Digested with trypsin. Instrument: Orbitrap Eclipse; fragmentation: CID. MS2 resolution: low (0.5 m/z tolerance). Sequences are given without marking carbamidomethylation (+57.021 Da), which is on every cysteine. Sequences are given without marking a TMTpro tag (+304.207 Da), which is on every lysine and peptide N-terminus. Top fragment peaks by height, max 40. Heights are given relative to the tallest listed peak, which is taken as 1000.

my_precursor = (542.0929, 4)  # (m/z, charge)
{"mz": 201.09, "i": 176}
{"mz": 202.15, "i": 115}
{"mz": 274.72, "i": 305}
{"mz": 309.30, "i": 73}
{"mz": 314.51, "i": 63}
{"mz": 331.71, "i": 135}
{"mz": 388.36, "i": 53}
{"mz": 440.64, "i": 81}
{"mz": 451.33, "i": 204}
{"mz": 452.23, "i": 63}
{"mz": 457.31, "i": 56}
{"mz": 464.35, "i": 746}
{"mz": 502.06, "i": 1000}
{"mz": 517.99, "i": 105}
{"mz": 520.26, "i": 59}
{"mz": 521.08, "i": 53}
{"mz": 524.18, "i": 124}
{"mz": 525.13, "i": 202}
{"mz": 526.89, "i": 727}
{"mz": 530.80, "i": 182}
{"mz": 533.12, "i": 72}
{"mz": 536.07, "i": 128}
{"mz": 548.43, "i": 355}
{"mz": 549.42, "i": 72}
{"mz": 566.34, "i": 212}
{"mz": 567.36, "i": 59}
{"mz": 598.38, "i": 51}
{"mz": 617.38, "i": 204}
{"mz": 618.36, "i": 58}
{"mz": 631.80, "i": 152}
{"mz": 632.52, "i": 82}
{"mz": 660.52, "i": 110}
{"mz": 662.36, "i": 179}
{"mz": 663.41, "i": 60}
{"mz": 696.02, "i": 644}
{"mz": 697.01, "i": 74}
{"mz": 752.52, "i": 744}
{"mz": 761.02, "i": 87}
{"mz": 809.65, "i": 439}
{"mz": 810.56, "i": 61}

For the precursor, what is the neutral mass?
The calculation (m/z − 1.00728) × 4 returns 2164.342 Da.

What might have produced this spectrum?
DLSKPIGALNPK
How sure: 0.99

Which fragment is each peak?
274.72 y2++, 331.71 y3++, 388.36 y4++, 451.33 y1+, 526.89 b4++, 548.43 y2+, 549.42 y2+ iso1, 631.80 b6++, 660.52 b7++, 662.36 y3+, 663.41 y3+ iso1, 696.02 b8++, 752.52 b9++, 809.65 b10++

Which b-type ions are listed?
b4, b6, b7, b8, b9 and b10.

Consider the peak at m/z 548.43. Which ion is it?
Peak m/z 548.43 -> y2+: the last 2 residues (PK), charge 1+.